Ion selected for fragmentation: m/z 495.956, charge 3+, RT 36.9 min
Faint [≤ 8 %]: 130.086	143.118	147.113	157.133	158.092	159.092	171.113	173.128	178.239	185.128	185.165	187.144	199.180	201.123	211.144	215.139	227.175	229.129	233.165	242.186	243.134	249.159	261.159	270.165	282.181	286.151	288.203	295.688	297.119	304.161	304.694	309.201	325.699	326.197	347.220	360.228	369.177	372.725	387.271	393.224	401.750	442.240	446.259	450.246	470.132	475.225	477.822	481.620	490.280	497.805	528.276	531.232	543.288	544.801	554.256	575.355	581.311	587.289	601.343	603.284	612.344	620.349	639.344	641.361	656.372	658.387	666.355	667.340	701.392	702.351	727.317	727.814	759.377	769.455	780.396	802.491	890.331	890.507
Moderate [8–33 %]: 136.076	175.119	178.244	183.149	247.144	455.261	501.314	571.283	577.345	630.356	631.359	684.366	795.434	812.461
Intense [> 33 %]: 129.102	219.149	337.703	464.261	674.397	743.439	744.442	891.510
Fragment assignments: 674.397 is y(6), 129.102 is a(1), 891.510 is b(7)-H2O, 464.261 is y(4), 337.703 is y(6) 2+, 684.366 is b(5), 571.283 is b(4), 812.461 is b(6), 183.149 is PI-CO internal, 577.345 is y(5), 795.434 is b(6)-NH3, 175.119 is y(1), 455.261 is b(7) 2+, 490.280 is p-NH3 3+, 667.340 is b(5)-NH3, 211.144 is PI internal, 656.372 is b(11) 2+, 393.224 is y(3), 446.259 is b(7)-H2O 2+, 554.256 is b(4)-NH3, 286.151 is RE internal, 543.288 is a(4), 215.139 is EL-CO internal, 243.134 is EL internal, 229.129 is y(2)-NH3, 242.186 is LK internal, 401.750 is y(7) 2+, 666.355 is b(5)-H2O, 612.344 is b(10)-NH3 2+, 282.181 is PIA internal, 158.092 is y(1)-NH3, 442.240 is b(3), 802.491 is y(7), 157.133 is IA-CO internal, 528.276 is REEL internal, 185.128 is IA internal
Proposed sequence: [Carbamyl]-LREELKPIAFAR 0.75
Measured neutral mass: 1484.846 Da

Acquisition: In terms of species, the sample is from Homo sapiens. Sarkosyl fractionation of cortex; soluble tau immunoprecipitated (HJ8.7), insoluble pellet urea-solubilised; trypsin digestion; nanoLC C18, Orbitrap Fusion Lumos, DDA HCD for PTMs and SureQuant PRM with AQUA peptides for isoforms. The sample: material: post mortem brain cortex. Digestion: trypsin. Fragmentation was carried out by HCD, with Orbitrap Fusion Lumos as the instrument.